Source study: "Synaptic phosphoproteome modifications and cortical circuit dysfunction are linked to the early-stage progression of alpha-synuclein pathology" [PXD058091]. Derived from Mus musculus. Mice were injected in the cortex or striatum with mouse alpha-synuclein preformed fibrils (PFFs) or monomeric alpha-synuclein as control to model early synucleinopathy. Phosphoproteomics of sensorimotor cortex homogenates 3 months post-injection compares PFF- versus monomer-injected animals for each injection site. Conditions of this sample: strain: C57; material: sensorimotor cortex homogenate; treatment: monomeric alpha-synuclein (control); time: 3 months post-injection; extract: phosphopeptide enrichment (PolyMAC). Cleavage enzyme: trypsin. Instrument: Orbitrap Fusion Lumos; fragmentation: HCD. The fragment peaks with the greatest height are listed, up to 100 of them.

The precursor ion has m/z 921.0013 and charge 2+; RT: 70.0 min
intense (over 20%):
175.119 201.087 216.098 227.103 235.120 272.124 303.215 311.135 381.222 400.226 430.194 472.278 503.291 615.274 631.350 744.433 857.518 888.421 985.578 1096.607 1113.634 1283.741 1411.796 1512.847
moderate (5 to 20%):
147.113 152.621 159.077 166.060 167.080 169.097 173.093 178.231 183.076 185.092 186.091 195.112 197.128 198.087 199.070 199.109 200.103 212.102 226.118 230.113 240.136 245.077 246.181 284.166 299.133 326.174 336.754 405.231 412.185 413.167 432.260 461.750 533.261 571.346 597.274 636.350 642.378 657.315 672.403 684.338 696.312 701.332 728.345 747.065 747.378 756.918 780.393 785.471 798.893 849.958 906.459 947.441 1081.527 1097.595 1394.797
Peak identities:
- y1, 175.119
- y2, 303.215
- y3, 432.260
- y4, 503.291
- y5, 631.350
- y6, 744.433
- y7, 857.518
- y8, 985.578
- y9, 1113.634
- y11, 1283.741
- y11 2+, 642.378
- y12, 1411.796
- y13, 1512.847
- y13 2+, 756.918
- b2, 201.087
- b4, 430.194
- b6, 615.274
- b7, 728.345
- y9-NH3, 1096.607
- b2-H2O, 183.076
- b3-H2O, 311.135
- b4-H2O, 412.185
- b4-NH3, 413.167
- a2, 173.093
- internal SQ-H2O, 198.087
- internal QA, 200.103
- internal QT-H2O, 212.102
- internal SQ, 216.098
- internal QT, 230.113
Interpretation: (+42.01)-ASQTQGIQQLLQAEKR (0.99)
Elemental formula: C77H133N25O27
Calculated mass: 1839.9803 Da
Share of listed intensity explained: 53%
Bond coverage: 14 of 15
Order not fixed by the main ion series: A1-S2